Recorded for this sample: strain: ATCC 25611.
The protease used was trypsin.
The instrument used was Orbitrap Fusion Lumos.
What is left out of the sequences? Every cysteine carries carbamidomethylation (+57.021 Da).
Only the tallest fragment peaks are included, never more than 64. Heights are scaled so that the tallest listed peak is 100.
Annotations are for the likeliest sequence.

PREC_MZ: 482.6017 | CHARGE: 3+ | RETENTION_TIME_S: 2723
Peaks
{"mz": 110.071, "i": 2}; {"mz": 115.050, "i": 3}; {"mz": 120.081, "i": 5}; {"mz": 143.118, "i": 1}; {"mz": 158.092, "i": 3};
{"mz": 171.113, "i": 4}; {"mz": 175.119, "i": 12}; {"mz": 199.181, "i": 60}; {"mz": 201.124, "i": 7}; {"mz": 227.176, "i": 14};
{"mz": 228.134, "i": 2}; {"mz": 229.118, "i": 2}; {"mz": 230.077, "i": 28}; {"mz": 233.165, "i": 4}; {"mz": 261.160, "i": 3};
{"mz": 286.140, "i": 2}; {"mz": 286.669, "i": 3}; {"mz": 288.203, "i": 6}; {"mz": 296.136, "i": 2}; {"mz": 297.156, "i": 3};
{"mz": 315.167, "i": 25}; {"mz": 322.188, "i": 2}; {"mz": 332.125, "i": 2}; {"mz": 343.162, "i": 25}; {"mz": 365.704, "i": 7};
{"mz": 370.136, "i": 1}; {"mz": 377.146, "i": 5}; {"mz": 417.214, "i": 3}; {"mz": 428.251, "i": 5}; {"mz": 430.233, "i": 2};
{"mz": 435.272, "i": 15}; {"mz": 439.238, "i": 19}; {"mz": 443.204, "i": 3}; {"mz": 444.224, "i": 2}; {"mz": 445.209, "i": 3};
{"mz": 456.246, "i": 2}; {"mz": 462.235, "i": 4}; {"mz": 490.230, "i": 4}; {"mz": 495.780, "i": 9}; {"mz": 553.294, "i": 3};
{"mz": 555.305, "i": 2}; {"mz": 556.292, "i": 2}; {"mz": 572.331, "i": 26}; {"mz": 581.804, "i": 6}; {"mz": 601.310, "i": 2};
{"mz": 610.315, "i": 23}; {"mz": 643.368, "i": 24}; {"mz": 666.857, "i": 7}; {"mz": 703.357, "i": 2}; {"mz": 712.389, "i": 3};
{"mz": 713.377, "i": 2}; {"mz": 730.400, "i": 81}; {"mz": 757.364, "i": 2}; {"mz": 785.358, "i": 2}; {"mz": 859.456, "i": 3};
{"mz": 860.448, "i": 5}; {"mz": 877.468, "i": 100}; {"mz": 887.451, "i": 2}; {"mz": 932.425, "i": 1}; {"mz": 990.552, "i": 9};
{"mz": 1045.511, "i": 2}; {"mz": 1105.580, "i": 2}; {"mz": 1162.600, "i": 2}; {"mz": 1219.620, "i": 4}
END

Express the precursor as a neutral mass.
1444.783 Da, the result of (m/z minus 1.00728) times 3.

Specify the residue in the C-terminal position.
R = arginine.

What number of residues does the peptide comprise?
Residue count: 13.

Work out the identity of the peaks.
imm H: 110.071
int. GG: 115.050
imm F: 120.081
int. LG-CO: 143.118
y1-NH3: 158.092
int. LG: 171.113
y1: 175.119
a2: 199.181
int. DI-CO: 201.124
b2: 227.176
int. LGG: 228.134
int. DI: 229.118
int. GGD: 230.077
int. IF-CO: 233.165
int. IF: 261.160
int. GDI: 286.140
y4 2+: 286.669
y2: 288.203
int. SAH: 296.136
y5 2+: 322.188
int. LGGD: 343.162
y6 2+: 365.704
a5: 428.251
y7-H2O 2+: 430.233
y3: 435.272
y7 2+: 439.238
int. FSAH: 443.204
b5: 456.246
y8 2+: 495.780
y9 2+: 553.294
y4-NH3: 555.305
y4: 572.331
y10 2+: 581.804
y11-H2O 2+: 601.310
y11 2+: 610.315
y5: 643.368
y12 2+: 666.857
y6-H2O: 712.389
y6-NH3: 713.377
y6: 730.400
y7-H2O: 859.456
y7-NH3: 860.448
y7: 877.468
y8: 990.552
y9: 1105.580
y10: 1162.600
y11: 1219.620

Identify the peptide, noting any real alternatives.
1) ILGGDIFSAHFLR [0.99]

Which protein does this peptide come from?
Uncharacterized protein (CUC04_05780, A0A2A6EMJ2), residues 123 to 135; number of other genes with the same peptide: 13.

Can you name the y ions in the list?
y1, y2, y3, y4, y5, y6, y7, y8, y9, y10, y11 and y12.

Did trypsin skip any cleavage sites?
No.